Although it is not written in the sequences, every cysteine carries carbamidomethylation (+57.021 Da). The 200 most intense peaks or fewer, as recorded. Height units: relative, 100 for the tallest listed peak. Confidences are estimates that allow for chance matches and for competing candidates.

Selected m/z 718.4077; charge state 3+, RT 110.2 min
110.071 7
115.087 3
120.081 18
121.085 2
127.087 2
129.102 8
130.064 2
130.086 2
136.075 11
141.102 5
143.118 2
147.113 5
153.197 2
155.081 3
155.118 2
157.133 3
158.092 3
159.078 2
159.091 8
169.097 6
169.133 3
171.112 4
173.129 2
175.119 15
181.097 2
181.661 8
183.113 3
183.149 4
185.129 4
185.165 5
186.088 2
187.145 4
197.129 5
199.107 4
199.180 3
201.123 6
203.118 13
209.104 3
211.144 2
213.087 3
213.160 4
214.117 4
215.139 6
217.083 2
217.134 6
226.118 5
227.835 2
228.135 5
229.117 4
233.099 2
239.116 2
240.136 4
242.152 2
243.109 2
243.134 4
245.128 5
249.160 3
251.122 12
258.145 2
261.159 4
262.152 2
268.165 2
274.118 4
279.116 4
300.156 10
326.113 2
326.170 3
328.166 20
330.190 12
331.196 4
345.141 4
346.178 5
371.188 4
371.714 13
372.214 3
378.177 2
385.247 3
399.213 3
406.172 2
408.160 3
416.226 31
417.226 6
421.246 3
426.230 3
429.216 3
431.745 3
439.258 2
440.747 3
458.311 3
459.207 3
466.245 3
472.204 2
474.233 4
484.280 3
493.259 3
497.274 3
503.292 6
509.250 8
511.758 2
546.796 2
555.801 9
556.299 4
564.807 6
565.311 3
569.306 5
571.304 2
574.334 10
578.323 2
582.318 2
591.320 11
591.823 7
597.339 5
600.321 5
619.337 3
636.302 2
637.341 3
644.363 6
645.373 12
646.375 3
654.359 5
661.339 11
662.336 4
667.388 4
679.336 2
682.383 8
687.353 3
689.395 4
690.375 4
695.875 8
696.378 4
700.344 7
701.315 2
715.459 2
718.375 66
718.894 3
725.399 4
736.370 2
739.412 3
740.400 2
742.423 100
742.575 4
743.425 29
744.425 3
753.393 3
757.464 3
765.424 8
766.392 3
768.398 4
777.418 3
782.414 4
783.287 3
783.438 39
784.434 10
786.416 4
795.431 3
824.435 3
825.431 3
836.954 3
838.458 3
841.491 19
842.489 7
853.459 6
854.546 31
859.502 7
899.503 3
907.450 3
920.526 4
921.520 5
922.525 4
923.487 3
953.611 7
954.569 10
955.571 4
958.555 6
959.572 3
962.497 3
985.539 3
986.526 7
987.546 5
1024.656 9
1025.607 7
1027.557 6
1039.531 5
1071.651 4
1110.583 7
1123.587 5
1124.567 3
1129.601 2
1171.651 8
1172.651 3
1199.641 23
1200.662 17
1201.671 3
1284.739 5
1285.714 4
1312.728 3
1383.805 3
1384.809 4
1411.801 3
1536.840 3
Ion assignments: 742.423 -> y8; 783.438 -> b7; 743.425 -> y8 M+1; 1199.641 -> b11; 328.166 -> TPF-H2O internal; 841.491 -> y9; 120.081 -> imm(F); 175.119 -> y1; 371.714 -> y8^2; 645.373 -> y7; 591.320 -> b11-H2O^2; 954.569 -> y10; 574.334 -> y6; 555.801 -> b10-H2O^2; 682.383 -> b6; 765.424 -> b7-H2O; 1171.651 -> a11; 1025.607 -> y11; 842.489 -> y9 M+1; 591.823 -> b11-H2O^2 M+1; 1110.583 -> b10-H2O; 201.123 -> EV-CO internal; 215.139 -> LT internal; 169.097 -> PA internal; 1027.557 -> b9; 217.134 -> PF-CO internal; 503.292 -> y5; 564.807 -> b10^2; 346.178 -> TPF internal; 569.306 -> b5; 228.135 -> GLG internal; 600.321 -> b11^2; 245.128 -> PF internal; 1284.739 -> a12; 141.102 -> PA-CO internal; 197.129 -> VP internal; 185.165 -> VL-CO internal; 556.299 -> b10-H2O^2 M+1; 199.107 -> TP internal; 725.399 -> y8-NH3; 185.129 -> AI internal; 689.395 -> y20^3; 213.160 -> VL internal; 240.136 -> PAA internal; 955.571 -> y10 M+1; 171.112 -> GL internal; 1384.809 -> a13 M+1; 187.145 -> LT-CO internal; 229.117 -> EV internal; 1411.801 -> b13; 1383.805 -> a13; 326.170 -> PEV internal; 1172.651 -> a11 M+1; 1312.728 -> b12; 565.311 -> b10^2 M+1; 440.747 -> b8^2; 431.745 -> b8-H2O^2; 744.425 -> y8 M+2; 646.375 -> y7 M+1; 157.133 -> AI-CO internal; 372.214 -> y8^2 M+1; 385.247 -> TAIV internal; 169.133 -> VP-CO internal; 158.092 -> y1-NH3; 421.246 -> y9^2; 143.118 -> GL-CO internal; 242.152 -> AGL internal; 439.258 -> PEVL internal; 181.097 -> TP-H2O internal; 268.165 -> VPA internal; 159.078 -> GT internal; 121.085 -> imm(F) M+1
Putative peptide: SRPEVLTPFTAIVPAAGLGTR
Assignment confidence: confident
Monoisotopic mass: 2152.2004 Da
Matched intensity: 47%
Bond coverage: 14 of 20
Protein: UTP--glucose-1-phosphate uridylyltransferase (galU, O05576)
Residues: 2-22
Precursor neutral mass: 2152.201 Da

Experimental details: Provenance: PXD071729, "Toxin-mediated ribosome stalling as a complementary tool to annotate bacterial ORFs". The sample was taken from Mycobacterium tuberculosis H37Rv. Enzyme used for proteolysis: trypsin. Recorded on Orbitrap Eclipse.